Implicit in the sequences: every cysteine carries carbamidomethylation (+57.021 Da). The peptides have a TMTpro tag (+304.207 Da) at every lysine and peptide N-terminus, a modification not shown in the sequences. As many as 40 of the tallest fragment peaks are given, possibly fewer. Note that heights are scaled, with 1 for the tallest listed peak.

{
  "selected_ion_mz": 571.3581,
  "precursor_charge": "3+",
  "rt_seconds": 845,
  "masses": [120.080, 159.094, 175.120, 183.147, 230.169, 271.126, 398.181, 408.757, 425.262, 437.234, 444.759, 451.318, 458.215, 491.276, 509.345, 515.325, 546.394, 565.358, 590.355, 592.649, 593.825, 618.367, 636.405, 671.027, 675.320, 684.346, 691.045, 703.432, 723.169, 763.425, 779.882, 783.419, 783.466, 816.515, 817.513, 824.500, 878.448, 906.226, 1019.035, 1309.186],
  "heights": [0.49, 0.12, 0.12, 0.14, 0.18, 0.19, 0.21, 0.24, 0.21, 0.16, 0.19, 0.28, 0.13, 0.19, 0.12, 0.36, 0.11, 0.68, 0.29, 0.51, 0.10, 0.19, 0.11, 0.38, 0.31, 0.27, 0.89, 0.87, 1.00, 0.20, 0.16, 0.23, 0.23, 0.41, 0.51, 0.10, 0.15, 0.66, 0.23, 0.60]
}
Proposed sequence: DAVLLLFANK
Match probability: 99%
Mods: only the fixed ones
Molecular formula: C68[13C]14H136N14[15N]4O20
Error: -0.3 ppm
Intensity explained: 28%
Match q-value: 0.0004
Species: Homo sapiens
Measured neutral mass: 1711.052 Da
Order not fixed by the main ion series: D1-A2
Fragment assignments: imm(F) = 120.080, y1 = 451.318, b2 = 491.276, y2 = 565.358, b3 = 590.355, y3 = 636.405, b4 = 703.432, y4 = 783.466, b5 = 816.515

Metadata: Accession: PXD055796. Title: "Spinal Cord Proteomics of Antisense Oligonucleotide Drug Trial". Source species: Homo sapiens. Post-mortem spinal cord tissue from C9orf72 ALS patients treated with the antisense oligonucleotide BIIB078, untreated C9orf72 ALS cases and controls was profiled by global proteomics to assess target engagement and proteome changes. Samples were TMT-multiplexed in two batches, each fractionated offline by high-pH reversed-phase chromatography. The sample: run type: fraction series; material: spinal cord tissue; extract: high-pH reversed-phase peptide fraction; fraction: 49. Proteins were cut into peptides with trypsin. The peptide ions were fragmented by HCD; the mass spectrometer was Orbitrap Astral.